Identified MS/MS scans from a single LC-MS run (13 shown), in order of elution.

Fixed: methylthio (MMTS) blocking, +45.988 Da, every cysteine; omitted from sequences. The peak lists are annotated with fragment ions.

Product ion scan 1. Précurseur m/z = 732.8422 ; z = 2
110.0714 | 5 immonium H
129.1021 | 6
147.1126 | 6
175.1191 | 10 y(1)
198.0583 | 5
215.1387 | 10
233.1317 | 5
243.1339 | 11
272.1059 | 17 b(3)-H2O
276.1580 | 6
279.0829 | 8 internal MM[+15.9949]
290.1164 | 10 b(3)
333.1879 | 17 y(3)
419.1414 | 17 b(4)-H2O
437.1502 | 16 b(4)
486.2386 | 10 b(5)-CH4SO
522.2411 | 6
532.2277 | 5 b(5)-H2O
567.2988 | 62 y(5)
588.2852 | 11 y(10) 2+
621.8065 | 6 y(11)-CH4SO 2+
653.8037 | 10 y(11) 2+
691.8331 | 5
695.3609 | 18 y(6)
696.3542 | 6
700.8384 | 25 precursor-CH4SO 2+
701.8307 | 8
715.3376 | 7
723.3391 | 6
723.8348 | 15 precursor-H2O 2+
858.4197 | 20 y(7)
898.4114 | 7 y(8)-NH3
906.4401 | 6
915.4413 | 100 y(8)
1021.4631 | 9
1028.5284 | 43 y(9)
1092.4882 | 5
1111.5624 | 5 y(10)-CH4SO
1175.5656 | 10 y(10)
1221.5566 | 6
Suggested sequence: GTMM[+15.9949]IGYQPHGTR (confident, 99%)
Matched intensity: 80%
From protein: Cysteine sulfinic acid decarboxylase (Csad, Q64611)
Taxon: Rattus norvegicus

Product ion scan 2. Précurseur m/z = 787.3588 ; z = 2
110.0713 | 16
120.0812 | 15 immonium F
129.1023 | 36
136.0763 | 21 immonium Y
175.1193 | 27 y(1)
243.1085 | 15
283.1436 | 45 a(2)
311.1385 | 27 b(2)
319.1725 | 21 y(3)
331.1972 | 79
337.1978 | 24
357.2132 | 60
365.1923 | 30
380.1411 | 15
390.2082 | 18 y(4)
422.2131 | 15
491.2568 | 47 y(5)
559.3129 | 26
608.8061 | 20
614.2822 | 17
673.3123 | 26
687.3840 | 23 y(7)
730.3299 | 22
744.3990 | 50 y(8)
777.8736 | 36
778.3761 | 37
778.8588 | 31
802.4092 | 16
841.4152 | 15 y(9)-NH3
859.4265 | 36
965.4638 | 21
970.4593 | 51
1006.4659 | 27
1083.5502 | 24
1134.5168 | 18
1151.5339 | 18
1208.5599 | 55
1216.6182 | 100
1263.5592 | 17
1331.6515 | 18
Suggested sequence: FYEQM[+15.9949]NGPVTAGSR at M+1 (fairly confident, 90%)
Matched intensity: 25%

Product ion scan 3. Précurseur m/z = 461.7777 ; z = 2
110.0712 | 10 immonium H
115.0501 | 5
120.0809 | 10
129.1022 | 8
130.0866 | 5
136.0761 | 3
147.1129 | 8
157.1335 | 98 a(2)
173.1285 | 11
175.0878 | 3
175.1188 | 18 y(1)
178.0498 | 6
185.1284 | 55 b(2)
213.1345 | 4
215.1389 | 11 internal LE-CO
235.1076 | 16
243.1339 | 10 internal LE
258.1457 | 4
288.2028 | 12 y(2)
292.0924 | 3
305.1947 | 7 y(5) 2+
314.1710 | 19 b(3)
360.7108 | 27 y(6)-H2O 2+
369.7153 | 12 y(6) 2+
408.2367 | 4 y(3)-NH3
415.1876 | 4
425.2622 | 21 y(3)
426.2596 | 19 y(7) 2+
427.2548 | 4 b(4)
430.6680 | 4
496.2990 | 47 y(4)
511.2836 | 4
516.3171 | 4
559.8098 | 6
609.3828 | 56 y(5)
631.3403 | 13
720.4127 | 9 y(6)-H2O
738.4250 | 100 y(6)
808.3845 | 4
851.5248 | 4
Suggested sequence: ALELAHLR (confident, 99%)
Matched intensity: 81%

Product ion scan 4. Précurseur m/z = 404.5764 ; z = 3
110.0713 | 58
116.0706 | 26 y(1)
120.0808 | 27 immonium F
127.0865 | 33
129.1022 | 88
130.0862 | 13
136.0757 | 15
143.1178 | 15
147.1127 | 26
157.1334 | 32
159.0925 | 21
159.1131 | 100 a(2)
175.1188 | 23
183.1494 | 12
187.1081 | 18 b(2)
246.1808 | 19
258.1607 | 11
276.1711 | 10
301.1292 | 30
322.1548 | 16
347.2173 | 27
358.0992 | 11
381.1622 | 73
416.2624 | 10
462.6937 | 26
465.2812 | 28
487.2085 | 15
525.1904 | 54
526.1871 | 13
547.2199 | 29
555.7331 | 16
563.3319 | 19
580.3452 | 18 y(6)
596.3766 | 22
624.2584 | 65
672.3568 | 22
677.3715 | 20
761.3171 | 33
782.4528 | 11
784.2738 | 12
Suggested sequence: SVGLFKPPAAKP (fairly confident, 90%)
Matched intensity: 17%
From protein: Similar to RIKEN cDNA 2010011I20 (Predicted), isoform CRA_a (Fam210b, F7FD17)
Taxon: Rattus norvegicus

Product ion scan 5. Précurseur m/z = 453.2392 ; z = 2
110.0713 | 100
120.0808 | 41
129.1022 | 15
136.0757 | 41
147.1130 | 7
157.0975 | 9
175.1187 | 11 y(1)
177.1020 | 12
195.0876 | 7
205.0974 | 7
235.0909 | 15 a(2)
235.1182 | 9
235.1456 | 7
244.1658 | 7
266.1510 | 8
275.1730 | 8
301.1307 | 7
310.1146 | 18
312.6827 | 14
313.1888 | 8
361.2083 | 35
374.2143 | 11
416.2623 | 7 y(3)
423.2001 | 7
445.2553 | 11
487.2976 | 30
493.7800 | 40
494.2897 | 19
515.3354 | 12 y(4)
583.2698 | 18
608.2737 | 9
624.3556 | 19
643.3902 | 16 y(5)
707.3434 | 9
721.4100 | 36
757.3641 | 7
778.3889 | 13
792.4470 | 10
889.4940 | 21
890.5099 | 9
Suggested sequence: CLQVLQR (fairly confident, 90%)
Matched intensity: 9%
From protein: Thiamine pyrophosphokinase (Tpk1, A0A9K3Y7A3)
Taxon: Rattus norvegicus

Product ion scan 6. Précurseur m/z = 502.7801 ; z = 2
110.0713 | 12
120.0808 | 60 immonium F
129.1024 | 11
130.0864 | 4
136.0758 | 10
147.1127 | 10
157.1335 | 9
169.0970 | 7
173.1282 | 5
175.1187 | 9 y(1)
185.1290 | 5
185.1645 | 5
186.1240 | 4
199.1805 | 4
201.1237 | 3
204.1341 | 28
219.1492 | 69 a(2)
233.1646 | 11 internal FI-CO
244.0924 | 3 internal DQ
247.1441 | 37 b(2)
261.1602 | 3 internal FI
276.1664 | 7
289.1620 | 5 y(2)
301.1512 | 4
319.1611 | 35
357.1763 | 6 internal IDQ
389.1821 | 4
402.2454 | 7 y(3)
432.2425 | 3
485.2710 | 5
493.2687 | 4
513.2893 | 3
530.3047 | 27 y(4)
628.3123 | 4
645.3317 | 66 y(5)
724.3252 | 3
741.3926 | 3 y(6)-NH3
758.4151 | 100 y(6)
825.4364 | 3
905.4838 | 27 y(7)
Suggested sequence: VFIDQINR (confident, 99%)
Matched intensity: 69%
From protein: Protein O-glucosyltransferase 1 (Poglut1, G3V9D0)
Taxon: Rattus norvegicus

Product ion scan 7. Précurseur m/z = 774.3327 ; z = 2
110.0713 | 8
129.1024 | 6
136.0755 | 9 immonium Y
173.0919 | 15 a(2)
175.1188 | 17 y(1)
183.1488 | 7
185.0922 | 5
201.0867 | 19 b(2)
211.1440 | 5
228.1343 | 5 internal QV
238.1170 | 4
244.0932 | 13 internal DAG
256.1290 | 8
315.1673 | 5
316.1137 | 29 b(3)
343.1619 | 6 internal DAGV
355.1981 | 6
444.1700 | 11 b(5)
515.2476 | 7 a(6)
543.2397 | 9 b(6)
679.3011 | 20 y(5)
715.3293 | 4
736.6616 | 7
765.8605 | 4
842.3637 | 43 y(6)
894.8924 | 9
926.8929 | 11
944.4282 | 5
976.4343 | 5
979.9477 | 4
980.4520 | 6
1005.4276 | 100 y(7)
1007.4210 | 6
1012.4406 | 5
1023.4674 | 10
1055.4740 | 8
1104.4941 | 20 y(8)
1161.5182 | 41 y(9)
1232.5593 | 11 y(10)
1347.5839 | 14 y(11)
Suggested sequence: AEDAGVYYCQQVR (confident, 99%)
Matched intensity: 74%
From protein: Ig-like domain-containing protein (Igkv2-112l1, A0A0G2K066)
Taxon: Rattus norvegicus

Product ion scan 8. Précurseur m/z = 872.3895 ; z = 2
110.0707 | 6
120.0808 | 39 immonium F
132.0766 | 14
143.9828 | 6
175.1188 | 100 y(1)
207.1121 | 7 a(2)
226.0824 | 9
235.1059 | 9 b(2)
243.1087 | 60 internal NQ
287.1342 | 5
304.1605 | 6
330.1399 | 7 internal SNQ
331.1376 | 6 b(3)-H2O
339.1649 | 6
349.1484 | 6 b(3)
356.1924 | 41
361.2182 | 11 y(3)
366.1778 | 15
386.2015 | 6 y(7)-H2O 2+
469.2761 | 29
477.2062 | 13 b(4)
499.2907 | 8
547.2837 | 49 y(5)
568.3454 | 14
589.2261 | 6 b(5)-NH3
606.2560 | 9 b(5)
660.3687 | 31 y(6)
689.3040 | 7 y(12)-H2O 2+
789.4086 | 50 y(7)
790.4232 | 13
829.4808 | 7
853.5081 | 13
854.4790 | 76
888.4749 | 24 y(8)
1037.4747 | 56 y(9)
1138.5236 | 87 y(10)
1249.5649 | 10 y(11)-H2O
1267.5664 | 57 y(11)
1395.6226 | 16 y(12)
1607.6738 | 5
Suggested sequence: FSNQETCVEIGESVR (confident, 99%)
Matched intensity: 71%

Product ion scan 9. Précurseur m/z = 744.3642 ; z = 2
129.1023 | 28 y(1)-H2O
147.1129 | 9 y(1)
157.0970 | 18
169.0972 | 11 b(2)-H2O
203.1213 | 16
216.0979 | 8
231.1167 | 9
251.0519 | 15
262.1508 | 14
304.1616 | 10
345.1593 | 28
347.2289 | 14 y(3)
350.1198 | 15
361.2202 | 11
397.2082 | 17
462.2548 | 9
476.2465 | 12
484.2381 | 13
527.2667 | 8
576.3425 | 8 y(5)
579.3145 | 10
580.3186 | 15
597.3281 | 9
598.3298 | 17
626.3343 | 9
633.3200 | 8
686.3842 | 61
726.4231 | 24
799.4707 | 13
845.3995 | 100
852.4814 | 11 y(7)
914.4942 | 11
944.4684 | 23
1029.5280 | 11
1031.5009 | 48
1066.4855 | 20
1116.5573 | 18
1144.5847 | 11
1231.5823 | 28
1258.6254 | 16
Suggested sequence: VSGSGCVYLQTSLK (fairly confident, 90%)
Matched intensity: 11%
Likely interfering peptide: MVNLSVPDTIDER (2+, m/z 744.87): b(2) 231.1167, y(2) 304.1616, b(3) 345.1593, y(5) 633.3200, y(7) 845.3995, y(8) 944.4684, y(9) 1031.5009, y(10) 1144.5847, y(11) 1258.6254

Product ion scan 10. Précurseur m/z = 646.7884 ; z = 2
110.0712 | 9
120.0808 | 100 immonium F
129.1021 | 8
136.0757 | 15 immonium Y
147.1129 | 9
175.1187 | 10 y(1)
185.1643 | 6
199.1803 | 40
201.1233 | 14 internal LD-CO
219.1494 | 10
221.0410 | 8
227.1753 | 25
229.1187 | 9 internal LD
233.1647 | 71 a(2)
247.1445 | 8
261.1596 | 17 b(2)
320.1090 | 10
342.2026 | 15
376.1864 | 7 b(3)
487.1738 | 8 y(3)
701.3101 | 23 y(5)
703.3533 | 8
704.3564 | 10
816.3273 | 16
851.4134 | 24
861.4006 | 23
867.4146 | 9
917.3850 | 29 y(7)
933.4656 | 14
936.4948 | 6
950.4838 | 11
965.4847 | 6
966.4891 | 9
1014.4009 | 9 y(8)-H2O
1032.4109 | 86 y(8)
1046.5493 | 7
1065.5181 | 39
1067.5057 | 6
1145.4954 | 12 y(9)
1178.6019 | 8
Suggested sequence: FLDTDTICYR (confident, 99%)
Matched intensity: 54%
From protein: ATP synthase mitochondrial F1 complex assembly factor 2 (Atpaf2, A0ABK0LH14)
Taxon: Rattus norvegicus

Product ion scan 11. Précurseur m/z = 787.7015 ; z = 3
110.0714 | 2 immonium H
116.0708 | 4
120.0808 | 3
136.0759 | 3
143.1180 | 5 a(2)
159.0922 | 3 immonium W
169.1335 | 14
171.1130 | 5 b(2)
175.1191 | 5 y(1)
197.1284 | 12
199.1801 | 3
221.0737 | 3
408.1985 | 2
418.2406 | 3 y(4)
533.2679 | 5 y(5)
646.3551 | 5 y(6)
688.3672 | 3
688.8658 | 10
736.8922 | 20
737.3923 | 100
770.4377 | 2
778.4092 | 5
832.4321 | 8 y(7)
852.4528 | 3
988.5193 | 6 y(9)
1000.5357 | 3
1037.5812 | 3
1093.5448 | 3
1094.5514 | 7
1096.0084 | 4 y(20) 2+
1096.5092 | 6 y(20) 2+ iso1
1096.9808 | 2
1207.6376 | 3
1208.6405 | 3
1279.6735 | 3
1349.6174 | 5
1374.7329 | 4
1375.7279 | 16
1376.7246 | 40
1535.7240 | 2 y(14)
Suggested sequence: VASEQSSHPTCTVGVWIDVGSR (fairly confident, 90%)
Matched intensity: 18%
From protein: Cytochrome b-c1 complex subunit 1, mitochondrial (Uqcrc1, Q68FY0)
Taxon: Rattus norvegicus

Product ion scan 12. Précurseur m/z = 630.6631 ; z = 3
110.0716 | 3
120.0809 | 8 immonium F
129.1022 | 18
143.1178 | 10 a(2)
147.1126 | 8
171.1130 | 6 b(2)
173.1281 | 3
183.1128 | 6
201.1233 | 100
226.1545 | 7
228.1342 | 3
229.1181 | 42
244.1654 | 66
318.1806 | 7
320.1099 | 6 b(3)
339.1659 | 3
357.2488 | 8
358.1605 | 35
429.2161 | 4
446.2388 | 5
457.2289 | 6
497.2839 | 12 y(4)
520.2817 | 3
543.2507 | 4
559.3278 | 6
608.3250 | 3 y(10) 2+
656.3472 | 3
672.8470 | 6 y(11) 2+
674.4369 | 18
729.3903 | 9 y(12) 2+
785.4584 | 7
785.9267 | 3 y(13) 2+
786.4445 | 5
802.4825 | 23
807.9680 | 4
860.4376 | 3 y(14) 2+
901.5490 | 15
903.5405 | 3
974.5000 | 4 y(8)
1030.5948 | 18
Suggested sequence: GLCLLEQIDSFKPPQR (fairly confident, 90%)
Matched intensity: 14%
From protein: HBS1-like protein (Hbs1l, Q6AXM7)
Taxon: Rattus norvegicus
Likely interfering peptide: DIEVQGFLIPK (2+, m/z 629.86): y(1) 147.1126, b(2) 229.1181, y(2) 244.1654, y(3) 357.2488, b(3) 358.1605, b(4) 457.2289, y(7) 802.4825, y(8) 901.5490, y(9) 1030.5948

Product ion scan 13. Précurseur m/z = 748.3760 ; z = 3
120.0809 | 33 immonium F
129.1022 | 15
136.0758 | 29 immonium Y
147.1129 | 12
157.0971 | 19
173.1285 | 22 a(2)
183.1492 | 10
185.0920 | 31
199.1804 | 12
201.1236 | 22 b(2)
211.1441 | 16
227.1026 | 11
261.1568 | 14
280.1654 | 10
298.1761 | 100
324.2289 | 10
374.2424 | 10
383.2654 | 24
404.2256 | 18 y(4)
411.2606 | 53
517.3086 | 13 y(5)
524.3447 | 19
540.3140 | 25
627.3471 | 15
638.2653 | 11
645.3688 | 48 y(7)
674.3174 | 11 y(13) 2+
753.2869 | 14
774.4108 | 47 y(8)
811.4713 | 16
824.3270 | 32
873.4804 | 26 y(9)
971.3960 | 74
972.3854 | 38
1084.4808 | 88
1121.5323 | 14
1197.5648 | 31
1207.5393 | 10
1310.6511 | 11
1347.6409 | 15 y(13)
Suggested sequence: TVYTFVGQPECVVEGALSAAR (fairly confident, 90%)
Matched intensity: 28%
From protein: Formimidoyltransferase-cyclodeaminase (Ftcd, O88618)
Taxon: Rattus norvegicus

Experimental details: Origin (species): Rattus norvegicus. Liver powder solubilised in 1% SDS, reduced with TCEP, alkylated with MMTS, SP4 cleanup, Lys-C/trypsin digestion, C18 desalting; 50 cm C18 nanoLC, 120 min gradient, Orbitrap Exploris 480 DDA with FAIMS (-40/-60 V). Sample details: strain: BXH6 recombinant inbred; material: liver; genotype: Tuft1 nonsense mutant. Protease used: trypsin. Mass spectrometer Orbitrap Exploris 480, fragmentation HCD.